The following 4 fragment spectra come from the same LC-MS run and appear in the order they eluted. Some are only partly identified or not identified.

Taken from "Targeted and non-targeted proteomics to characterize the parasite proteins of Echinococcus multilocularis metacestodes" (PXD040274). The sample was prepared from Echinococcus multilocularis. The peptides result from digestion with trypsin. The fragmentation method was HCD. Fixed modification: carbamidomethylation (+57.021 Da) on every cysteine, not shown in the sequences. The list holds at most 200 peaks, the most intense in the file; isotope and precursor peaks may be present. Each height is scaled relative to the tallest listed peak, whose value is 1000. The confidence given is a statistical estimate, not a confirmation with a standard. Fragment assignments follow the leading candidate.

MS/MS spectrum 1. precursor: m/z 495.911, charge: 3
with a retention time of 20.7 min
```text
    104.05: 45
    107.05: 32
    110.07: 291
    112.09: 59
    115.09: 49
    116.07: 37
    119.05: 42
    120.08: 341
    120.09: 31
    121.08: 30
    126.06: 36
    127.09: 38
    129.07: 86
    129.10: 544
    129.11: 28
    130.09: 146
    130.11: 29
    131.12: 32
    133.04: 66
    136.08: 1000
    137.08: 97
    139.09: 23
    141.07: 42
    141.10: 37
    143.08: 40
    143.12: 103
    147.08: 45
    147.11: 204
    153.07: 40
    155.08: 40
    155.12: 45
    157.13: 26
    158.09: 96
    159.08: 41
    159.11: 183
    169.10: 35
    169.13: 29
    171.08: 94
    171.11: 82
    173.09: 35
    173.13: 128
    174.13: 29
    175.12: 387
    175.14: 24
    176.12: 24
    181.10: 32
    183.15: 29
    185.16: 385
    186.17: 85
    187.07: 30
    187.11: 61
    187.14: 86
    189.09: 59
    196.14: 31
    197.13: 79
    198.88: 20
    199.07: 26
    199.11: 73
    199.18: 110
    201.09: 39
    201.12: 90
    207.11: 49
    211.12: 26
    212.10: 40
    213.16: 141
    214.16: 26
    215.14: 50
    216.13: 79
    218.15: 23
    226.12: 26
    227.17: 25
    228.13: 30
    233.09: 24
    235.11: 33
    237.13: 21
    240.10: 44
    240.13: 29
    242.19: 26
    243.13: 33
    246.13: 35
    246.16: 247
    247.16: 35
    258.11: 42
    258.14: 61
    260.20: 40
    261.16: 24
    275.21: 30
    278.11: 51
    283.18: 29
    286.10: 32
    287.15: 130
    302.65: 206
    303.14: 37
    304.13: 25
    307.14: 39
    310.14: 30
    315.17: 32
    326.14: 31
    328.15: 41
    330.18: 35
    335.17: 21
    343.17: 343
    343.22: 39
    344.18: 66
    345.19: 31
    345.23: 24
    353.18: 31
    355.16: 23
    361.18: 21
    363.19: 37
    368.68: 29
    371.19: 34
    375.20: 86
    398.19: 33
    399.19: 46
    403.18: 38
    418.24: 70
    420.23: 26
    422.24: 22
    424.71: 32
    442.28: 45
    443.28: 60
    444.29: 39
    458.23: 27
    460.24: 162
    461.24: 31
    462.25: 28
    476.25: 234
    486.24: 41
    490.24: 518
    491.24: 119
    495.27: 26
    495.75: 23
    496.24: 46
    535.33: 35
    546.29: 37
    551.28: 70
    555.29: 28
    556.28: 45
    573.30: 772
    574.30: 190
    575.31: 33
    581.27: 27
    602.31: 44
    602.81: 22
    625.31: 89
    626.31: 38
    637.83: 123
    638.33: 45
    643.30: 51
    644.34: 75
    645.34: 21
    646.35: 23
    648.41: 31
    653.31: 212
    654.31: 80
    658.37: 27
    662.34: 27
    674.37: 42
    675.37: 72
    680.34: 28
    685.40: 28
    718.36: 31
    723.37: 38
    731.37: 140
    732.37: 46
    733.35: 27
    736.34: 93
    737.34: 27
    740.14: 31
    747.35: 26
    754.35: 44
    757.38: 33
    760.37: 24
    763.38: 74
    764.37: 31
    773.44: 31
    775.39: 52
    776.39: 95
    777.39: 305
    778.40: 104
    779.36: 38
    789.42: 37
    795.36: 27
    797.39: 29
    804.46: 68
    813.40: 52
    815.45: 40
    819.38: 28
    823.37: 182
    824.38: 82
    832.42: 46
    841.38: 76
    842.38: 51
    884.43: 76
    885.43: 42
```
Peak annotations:
175.12: y1
246.16: y2
375.20: y3
476.25: y4
573.30: y5
287.15: y5²⁺
644.34: y6
731.37: y7
832.42: y8
343.17: b3
490.24: b4
653.31: b5
754.35: b6
841.38: b7
158.09: y1-NH3
458.23: y4-H2O
555.29: y5-H2O
556.28: y5-NH3
211.12: b2-NH3
326.14: b3-NH3
736.34: b6-H2O
368.68: b6-H2O²⁺
823.37: b7-H2O
129.11: a1
462.25: a4
625.31: a5
141.07: int. SA-H2O
141.10: int. AP-CO
159.08: int. SA
169.10: int. AP
171.08: int. TS-H2O
171.11: int. PT-CO
173.09: int. EA-CO
181.10: int. PT-H2O
187.07: int. AD
189.09: int. TS
199.11: int. PT
201.09: int. EA
310.14: int. PTE-H2O
328.15: int. PTE
399.19: int. APTE
112.09: R-NH3 immonium
120.08: F immonium
136.08: Y immonium
121.08: F immonium 13C
137.08: Y immonium 13C
176.12: y1 13C
247.16: y2 13C
344.18: b3 13C
491.24: b4 13C
574.30: y5 13C
575.31: y5 13C2
626.31: a5 13C
645.34: y6 13C
654.31: b5 13C
732.37: y7 13C
737.34: b6-H2O 13C
824.38: b7-H2O 13C
842.38: b7 13C
Candidate sequences:
#1 RADFYTSAPTEAR at M+1 | very high, 99%
Bond coverage: 10 of 12

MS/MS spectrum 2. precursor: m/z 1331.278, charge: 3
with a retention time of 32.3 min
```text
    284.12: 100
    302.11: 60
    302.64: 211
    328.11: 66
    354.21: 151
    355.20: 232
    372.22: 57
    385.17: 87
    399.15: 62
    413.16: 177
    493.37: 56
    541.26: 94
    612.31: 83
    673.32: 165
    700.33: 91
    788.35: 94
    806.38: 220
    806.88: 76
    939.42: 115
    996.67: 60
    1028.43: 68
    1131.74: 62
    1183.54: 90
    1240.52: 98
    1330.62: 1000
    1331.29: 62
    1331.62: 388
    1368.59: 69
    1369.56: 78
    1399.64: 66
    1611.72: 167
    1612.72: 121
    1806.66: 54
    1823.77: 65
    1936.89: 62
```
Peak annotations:
372.22: y3
673.32: y5
788.35: y6
1399.64: y11
700.33: y11²⁺
1611.72: y13
806.38: y13²⁺
1936.89: y16
354.21: y3-H2O
355.20: y3-NH3
284.12: int. PDA
328.11: int. DDP
399.15: int. DPDA
413.16: int. PDAE
612.31: int. PDDRK
806.88: y13²⁺ 13C
1612.72: y13 13C
Candidate sequences:
#1 TIDDPDAEKPKDWVDEAEIPDPDDRKPDDWDQPK at M+1 | low, 60%
#2 anything else | low, 40%

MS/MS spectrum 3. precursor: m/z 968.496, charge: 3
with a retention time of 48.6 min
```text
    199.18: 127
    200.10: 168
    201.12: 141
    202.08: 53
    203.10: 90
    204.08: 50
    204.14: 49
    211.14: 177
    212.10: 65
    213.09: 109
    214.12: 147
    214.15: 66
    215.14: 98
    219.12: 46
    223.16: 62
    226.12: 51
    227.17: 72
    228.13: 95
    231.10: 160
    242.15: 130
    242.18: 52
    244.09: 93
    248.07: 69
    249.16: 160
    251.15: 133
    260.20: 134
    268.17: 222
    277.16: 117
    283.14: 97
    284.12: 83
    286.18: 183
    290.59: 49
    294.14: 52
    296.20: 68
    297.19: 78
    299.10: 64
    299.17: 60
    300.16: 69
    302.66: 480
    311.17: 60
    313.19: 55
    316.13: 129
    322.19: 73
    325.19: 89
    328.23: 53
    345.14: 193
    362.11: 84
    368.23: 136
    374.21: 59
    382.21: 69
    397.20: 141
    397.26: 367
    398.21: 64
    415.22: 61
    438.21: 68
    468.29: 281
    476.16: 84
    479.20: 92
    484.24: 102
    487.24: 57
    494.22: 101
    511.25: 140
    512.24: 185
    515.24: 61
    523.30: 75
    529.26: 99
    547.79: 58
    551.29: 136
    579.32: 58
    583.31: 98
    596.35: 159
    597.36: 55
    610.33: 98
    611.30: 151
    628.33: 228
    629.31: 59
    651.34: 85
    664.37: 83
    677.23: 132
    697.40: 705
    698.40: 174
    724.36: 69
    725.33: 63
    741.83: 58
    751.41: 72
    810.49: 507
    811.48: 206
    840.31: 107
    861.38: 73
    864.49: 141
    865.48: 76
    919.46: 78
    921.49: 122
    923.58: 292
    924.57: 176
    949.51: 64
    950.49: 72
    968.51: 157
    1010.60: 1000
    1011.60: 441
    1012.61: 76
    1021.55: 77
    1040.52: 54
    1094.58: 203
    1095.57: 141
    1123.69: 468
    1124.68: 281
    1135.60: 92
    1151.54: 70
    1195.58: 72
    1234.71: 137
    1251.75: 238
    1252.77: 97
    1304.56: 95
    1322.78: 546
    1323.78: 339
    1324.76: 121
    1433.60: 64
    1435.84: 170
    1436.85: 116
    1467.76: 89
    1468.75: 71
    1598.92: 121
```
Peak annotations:
260.20: y2
397.26: y3
468.29: y4
596.35: y5
697.40: y6
810.49: y7
1010.60: y9
1123.69: y10
1251.75: y11
1322.78: y12
1598.92: y14
864.49: y15²⁺
286.18: b3
415.22: b4
529.26: b5
628.33: b6
1304.56: b11
242.18: y2-H2O
579.32: y5-NH3
1234.71: y11-NH3
268.17: b3-H2O
397.20: b4-H2O
511.25: b5-H2O
512.24: b5-NH3
611.30: b6-NH3
724.36: b7-H2O
199.18: int. LI-CO
200.10: int. AQ
201.12: int. LS
202.08: int. NS
203.10: int. TE-CO
213.09: int. TE-H2O
214.12: int. NV
214.15: int. QL-CO
215.14: int. LT
223.16: int. HL-CO
227.17: int. LI
231.10: int. TE
242.15: int. QL
244.09: int. EN
248.07: int. SC
249.16: int. YI-CO
251.15: int. HL
277.16: int. YI
313.19: int. IAQ
316.13: int. WE
322.19: int. AHL
345.14: int. TEN
362.11: int. NSC
438.21: int. TQAH
476.16: int. CWE
479.20: int. WEY
398.21: b4-H2O 13C
698.40: y6 13C
811.48: y7 13C
1011.60: y9 13C
1012.61: y9 13C2
1323.78: y12 13C
Candidate sequences:
#1 ALTENVNSCWEYIAQLSLITQAHLK at M+1 | very high, 99%
Bond coverage: 16 of 24

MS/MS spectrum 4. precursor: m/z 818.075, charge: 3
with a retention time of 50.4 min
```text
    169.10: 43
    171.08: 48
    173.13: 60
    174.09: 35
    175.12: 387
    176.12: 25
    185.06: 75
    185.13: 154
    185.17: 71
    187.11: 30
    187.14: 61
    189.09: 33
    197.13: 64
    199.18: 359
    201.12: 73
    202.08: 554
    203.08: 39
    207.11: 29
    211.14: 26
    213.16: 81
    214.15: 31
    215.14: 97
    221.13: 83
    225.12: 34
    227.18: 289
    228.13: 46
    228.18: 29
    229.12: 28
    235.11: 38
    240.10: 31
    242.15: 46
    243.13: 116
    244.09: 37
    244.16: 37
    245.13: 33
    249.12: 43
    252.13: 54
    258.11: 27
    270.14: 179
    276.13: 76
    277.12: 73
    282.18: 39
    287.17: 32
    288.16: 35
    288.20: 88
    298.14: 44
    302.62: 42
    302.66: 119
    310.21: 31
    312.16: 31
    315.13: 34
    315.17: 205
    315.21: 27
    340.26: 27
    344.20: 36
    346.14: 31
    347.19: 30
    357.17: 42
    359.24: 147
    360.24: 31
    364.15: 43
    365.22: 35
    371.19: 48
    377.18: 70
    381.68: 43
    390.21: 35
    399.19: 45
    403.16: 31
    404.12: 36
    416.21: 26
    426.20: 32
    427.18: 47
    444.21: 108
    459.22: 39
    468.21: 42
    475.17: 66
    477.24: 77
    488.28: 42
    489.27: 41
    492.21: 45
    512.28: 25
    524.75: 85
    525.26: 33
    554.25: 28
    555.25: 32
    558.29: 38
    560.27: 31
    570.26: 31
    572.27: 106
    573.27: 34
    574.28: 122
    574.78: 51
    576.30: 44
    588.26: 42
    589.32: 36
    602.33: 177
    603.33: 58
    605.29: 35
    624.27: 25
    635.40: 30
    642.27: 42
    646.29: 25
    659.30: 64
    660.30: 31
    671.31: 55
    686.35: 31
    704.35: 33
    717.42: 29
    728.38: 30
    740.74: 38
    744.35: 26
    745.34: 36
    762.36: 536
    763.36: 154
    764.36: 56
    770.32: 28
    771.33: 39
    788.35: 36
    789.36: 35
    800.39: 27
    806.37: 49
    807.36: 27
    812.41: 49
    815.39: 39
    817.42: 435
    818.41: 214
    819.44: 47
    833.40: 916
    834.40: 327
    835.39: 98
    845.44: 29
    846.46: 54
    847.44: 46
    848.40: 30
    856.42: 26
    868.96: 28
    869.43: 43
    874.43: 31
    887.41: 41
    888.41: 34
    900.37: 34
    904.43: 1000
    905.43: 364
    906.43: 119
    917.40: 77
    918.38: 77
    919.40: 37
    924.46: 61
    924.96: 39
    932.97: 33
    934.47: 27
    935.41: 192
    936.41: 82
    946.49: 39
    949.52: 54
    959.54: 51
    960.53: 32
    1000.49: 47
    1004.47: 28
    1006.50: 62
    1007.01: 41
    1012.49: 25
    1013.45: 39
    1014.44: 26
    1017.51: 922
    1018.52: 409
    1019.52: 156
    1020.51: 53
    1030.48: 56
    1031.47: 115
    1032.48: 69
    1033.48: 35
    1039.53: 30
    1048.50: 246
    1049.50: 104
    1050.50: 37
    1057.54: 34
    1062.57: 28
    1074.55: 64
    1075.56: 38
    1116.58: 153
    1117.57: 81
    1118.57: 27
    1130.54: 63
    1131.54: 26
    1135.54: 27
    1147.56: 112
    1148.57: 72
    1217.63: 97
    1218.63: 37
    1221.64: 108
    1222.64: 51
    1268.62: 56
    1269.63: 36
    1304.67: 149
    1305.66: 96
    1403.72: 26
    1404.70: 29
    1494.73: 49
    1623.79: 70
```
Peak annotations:
175.12: y1
288.20: y2
359.24: y3
488.28: y4
602.33: y5
762.36: y6
381.68: y6²⁺
833.40: y7
904.43: y8
1017.51: y9
1116.58: y10
1217.63: y11
1304.67: y12
1403.72: y13
202.08: b2
315.17: b3
444.21: b4
572.27: b5
659.30: b6
806.37: b7
935.41: b8
1048.50: b9
1147.56: b10
744.35: y6-H2O
745.34: y6-NH3
815.39: y7-H2O
887.41: y8-NH3
1000.49: y9-NH3
185.06: b2-NH3
298.14: b3-NH3
426.20: b4-H2O
427.18: b4-NH3
555.25: b5-NH3
788.35: b7-H2O
917.40: b8-H2O
918.38: b8-NH3
1030.48: b9-H2O
1031.47: b9-NH3
1130.54: b10-NH3
174.09: a2
287.17: a3
169.10: int. VS-H2O
171.08: int. ST-H2O
173.13: int. TV-CO
185.13: int. LA
185.17: int. LV-CO
187.11: int. VS
189.09: int. ST
201.12: int. TV
207.11: int. SF-CO
213.16: int. LV
215.14: int. LE-CO
225.12: int. LE-H2O
228.13: int. NL
235.11: int. SF
240.10: int. EQ-H2O
243.13: int. LE
244.09: int. NE
249.12: int. FE-CO
258.11: int. EQ
270.14: int. VST-H2O
277.12: int. FE
288.16: int. VST
315.13: int. NEA
346.14: int. SFE-H2O
364.15: int. SFE
390.21: int. FEL
404.12: int. CNE
477.24: int. SFEL
489.27: int. FELV
492.21: int. EQSF
176.12: y1 13C
203.08: b2 13C
360.24: y3 13C
573.27: b5 13C
603.33: y5 13C
660.30: b6 13C
763.36: y6 13C
764.36: y6 13C2
789.36: b7-H2O 13C
834.40: y7 13C
888.41: y8-NH3 13C
905.43: y8 13C
906.43: y8 13C2
936.41: b8 13C
1018.52: y9 13C
1019.52: y9 13C2
1032.48: b9-NH3 13C
1033.48: b9-NH3 13C2
1049.50: b9 13C
1050.50: b9 13C2
1148.57: b10 13C
1218.63: y11 13C
1305.66: y12 13C
Candidate sequences:
#1 SNLEQSFELVSTVLAACNEAIR at M+1 | very high, 99%
Bond coverage: 20 of 21